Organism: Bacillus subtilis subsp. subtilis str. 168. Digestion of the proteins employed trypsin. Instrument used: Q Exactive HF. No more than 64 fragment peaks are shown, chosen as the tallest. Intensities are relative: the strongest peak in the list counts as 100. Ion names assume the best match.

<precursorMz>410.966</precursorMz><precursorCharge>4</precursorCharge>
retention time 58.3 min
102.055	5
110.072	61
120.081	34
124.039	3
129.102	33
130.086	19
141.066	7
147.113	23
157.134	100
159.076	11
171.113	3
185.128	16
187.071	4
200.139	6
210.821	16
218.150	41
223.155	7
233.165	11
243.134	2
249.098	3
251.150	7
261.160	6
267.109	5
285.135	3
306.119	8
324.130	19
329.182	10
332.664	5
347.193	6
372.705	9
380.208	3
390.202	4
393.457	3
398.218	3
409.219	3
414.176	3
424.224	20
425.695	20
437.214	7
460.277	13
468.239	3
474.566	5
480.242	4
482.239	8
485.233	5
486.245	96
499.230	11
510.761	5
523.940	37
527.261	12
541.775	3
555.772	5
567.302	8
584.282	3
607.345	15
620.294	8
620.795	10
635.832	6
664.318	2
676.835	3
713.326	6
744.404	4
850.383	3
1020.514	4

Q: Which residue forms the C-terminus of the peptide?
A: Lysine, i.e. K.

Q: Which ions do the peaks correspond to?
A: Imm-E (102.055), Imm-H (110.072), Imm-F (120.081), y1-H2O (129.102), y1-NH3 (130.086), y1 (147.113), a2 (157.134), int GE-CO (159.076), int LG (171.113), b2 (185.128), int GE (187.071), y2-H2O (200.139), y2 (218.150), int HL-CO (223.155), int LF-CO (233.165), int IE (243.134), int EH-H2O (249.098), int HL (251.150), int LF (261.160), int EH (267.109), int HF (285.135), int GEH-H2O (306.119), int GEH (324.130), y3-H2O (329.182), y3 (347.193), y6²⁺ (372.705), int LFE (390.202), int HLF (398.218), int FEH (414.176), y10³⁺ (424.224), int LGEH (437.214), y4 (460.277), y12³⁺ (486.245), y8²⁺ (510.761), y13³⁺ (523.940), int EHLF (527.261), y9²⁺ (567.302), y5 (607.345), y10²⁺ (635.832), y6 (744.404), y8 (1020.514)

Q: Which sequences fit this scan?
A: ALGEHLFEHFIEAK
P(correct): 99%

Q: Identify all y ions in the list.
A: y1, y2, y3, y4, y5, y6, y8, y9, y10, y12 and y13.

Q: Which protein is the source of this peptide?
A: Glutamine synthetase (glnA, P12425), residues 408 to 421.

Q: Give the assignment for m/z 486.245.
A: The signal at m/z 486.245 corresponds to y12³⁺, namely the last 12 residues (GEHLFEHFIEAK), charge 3+.